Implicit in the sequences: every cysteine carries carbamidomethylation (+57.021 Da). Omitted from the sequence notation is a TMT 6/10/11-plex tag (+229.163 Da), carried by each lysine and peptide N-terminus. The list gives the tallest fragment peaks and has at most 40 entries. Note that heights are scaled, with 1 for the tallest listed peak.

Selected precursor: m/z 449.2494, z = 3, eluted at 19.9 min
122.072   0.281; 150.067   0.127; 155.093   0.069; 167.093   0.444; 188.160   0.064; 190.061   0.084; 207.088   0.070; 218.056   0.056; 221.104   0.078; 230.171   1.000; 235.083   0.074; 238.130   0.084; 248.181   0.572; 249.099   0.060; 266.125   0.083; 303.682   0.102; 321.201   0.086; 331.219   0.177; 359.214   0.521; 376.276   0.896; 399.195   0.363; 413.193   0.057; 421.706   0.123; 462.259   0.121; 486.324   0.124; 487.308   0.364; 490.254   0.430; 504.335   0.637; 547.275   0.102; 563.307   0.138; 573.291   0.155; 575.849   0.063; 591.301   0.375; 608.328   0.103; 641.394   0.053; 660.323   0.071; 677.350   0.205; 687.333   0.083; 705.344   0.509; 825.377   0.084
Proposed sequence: EMTNHQK
How sure: 99%
Alternative assignments: -
PTMs: only the fixed ones; Molecular formula: C51[13C]8H98N14[15N]2O17S; Calculated mass: 1344.7226 Da; Explained intensity: 69%; Bonds covered: 6 of 6; Protein: Kinesin-1 heavy chain (Kif5b, Q61768); Location: 542-548; Neutral mass: 1344.726 Da; Order not fixed by the main ion series: none
Fragment assignments: intact tag 230.171, internal-HQ-CO 238.130, internal-HQ 266.125, y3(2+) 321.201, a1 331.219, b1 359.214, y1 376.276, b5-NH3(2+) 413.193, b5(2+) 421.706, a2 462.259, y2-H2O 486.324, y2-NH3 487.308, b2 490.254, y2 504.335, a3 563.307, b3-H2O 573.291, b3 591.301, y3 641.394, a4 677.350, b4-H2O 687.333, b4 705.344, b5-NH3 825.377

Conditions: The sample is from Mus musculus. For digestion, trypsin was used. Data were collected on Orbitrap Fusion Lumos.